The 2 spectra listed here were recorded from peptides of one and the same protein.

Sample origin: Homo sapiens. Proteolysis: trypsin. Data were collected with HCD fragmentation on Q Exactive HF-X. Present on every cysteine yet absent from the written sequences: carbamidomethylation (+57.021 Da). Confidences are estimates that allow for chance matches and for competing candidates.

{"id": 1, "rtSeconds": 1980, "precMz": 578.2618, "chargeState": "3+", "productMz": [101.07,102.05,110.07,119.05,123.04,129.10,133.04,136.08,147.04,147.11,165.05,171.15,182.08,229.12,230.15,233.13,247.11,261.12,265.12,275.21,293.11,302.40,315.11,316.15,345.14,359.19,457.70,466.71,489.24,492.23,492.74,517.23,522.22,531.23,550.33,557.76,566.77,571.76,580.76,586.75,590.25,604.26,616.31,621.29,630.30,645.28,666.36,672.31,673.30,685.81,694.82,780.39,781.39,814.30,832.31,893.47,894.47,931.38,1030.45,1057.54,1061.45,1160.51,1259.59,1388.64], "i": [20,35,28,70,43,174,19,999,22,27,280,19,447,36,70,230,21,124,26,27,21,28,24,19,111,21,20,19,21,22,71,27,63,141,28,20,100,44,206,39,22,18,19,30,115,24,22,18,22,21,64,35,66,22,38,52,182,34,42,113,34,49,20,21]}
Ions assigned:
182.08  y1
345.14  y2
230.15  b2
359.19  b3
466.71  b8^2
1061.45  b9
531.23  b9^2
1160.51  b10
580.76  b10^2
1259.59  b11
630.30  b11^2
1388.64  b12
694.82  b12^2
457.70  b8-18^2
522.22  b9-18^2
571.76  b10-18^2
621.29  b11-18^2
685.81  b12-18^2
229.12  internal EV
265.12  internal EY-28
293.11  internal EY
316.15  internal SEV
102.05  immonium E
110.07  immonium H
136.08  immonium Y
Proposed sequence: TKEEYGHSEVVEYY
Certainty: very high
Other candidates: none found

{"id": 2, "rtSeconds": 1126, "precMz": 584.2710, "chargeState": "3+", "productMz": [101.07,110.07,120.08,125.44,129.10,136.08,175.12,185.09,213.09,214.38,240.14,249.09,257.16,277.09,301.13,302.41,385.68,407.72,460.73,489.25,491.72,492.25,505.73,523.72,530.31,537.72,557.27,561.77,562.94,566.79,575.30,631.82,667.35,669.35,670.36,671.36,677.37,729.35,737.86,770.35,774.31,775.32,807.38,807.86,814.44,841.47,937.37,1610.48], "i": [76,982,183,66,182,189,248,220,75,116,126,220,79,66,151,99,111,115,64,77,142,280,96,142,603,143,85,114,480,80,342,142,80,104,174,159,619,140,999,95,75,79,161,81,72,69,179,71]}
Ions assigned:
175.12  y1
530.31  y5
677.37  y6
814.44  y7
407.72  y7^2
489.25  y8^2
631.82  y10^2
737.86  y12^2
492.25  y12^3
277.09  b2
774.31  b6
937.37  b7
537.72  b8^2
257.16  y2-17
729.35  y12-17^2
213.09  b2-64
249.09  a2
562.94  parent-64^3
301.13  internal YH
101.07  immonium Q
110.07  immonium H
120.08  immonium F
136.08  immonium Y
Proposed sequence: M(ox)EPDREYHFGQAVR
Certainty: very high
Other candidates: none found

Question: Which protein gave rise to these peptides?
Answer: Complement factor H (CFH, P08603).

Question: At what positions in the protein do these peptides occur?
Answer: MEPDREYHFGQAVR (162-175), TKEEYGHSEVVEYY (645-658).

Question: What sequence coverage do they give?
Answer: covered=28; length=1231 residues; coverage=2%